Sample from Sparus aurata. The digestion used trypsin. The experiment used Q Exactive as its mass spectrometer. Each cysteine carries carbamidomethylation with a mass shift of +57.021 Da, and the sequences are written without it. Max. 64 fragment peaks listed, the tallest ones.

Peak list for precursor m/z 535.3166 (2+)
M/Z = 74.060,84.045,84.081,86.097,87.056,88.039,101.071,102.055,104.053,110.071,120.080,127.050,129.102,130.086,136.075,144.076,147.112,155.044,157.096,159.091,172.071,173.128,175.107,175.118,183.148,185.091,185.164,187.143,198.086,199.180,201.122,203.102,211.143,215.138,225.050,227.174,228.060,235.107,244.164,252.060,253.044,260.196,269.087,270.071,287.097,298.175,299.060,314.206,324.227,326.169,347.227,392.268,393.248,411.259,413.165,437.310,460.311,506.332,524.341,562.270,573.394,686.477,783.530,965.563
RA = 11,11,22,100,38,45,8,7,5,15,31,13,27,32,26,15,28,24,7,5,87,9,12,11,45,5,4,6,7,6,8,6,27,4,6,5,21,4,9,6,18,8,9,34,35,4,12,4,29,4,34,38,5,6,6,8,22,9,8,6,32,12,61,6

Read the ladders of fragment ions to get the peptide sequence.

The uncharged mass of the precursor at m/z 535.3166 (2+) is 1068.619 Da.

y series (read from the C-terminus; start 19.018, water plus a proton):
y1 147.112: +128.094 = K
y2 260.196: +113.084 = L/I
y3 347.227: +87.031 = S
y4 460.311: +113.084 = L/I
y5 573.394: +113.083 = L/I
y6 686.477: +113.083 = L/I
y7 783.530: +97.053 = P
MH+ exceeds the last y ion by 286.10, corresponding to unidentified residues

b ladder, starting at 1.007 for a proton, read from the N-terminus:
b2 172.071: +171.064 = maybe G + N; order not shown
b3 287.097: +115.026 = D

So far the sequence reads [171.064 Da]DPLLLSLK, with masses in place of the unread parts. Leu and Ile weigh the same, so both are written L.

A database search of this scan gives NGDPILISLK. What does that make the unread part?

NG weighs 171.064, for the gap of 171.064.
The peptide's calculated mass is 1068.618 Da.

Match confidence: 99%
What each peak is:
  147.112 y1
  260.196 y2
  347.227 y3
  460.311 y4
  573.394 y5
  686.477 y6
  783.530 y7
  392.268 y7++
  172.071 b2
  287.097 b3
  129.102 y1-H2O
  130.086 y1-NH3
  155.044 b2-NH3
  269.087 b3-H2O
  270.071 b3-NH3
  87.056 a1
  144.076 a2
  173.128 internal IS-CO
  183.148 internal PI-CO
  199.180 internal IL-CO
  201.122 internal IS
  211.143 internal PI
  227.174 internal IL
  314.206 internal LIS
  324.227 internal PIL
  326.169 internal DPI
  437.310 internal PILI
  524.341 internal PILIS
  84.081 imm K-NH3
  86.097 imm L/I
  88.039 imm D